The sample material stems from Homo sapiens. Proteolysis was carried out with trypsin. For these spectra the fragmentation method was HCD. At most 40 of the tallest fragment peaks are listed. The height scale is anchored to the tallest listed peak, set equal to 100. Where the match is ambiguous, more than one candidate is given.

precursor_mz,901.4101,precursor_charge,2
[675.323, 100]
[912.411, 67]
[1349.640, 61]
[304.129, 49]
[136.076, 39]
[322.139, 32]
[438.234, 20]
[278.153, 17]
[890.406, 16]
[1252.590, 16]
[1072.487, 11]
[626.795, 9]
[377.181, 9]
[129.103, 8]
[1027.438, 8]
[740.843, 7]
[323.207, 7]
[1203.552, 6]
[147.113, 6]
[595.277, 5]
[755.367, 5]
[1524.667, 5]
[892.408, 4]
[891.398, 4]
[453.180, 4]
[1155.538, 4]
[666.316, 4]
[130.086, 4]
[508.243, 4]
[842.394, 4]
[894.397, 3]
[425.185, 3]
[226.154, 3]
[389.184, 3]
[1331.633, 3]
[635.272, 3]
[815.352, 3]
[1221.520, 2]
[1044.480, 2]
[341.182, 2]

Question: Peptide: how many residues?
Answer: Its length is 16 residues.

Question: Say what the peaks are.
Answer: y1 +K = 147.113, y2 +M = 278.153, y4 +TE = 508.243, y5 +S = 595.277, y7 +GY = 815.352, y8 +P = 912.411, y9 +D = 1027.438, y10 +K = 1155.538, y11 +P = 1252.590, y11++ = 626.795, y12 +P = 1349.640, y12++ = 675.323, y13++ +M = 740.843, b3 +ASY = 322.139, b4 +M = 453.180, b8 = 890.406, b10 +PG = 1044.480, b14 = 1524.667, y1-H2O = 129.103, y1-NH3 = 130.086, y3-H2O = 389.184, y8-H2O = 894.397, y12-H2O = 1331.633, y12-H2O++ = 666.316, b3-H2O = 304.129, a4 = 425.185, precursor-H2O++ = 892.408, int(PK) = 226.154, int(PPK) = 323.207, int(PKD) = 341.182, int(PPKD) = 438.234, imm(Y) = 136.076

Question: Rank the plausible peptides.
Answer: ASYMPPKDPGYSTEMK (0.99)

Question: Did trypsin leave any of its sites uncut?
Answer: 1, C-terminal to K7.

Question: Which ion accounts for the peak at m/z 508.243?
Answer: m/z 508.243 is due to y4, that is, the last 4 residues (TEMK), charge 1+.

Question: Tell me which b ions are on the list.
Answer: b3, b4, b8, b10 and b14.

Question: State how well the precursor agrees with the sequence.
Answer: From the calculated m/z, 901.4104, an error of -0.3 ppm follows.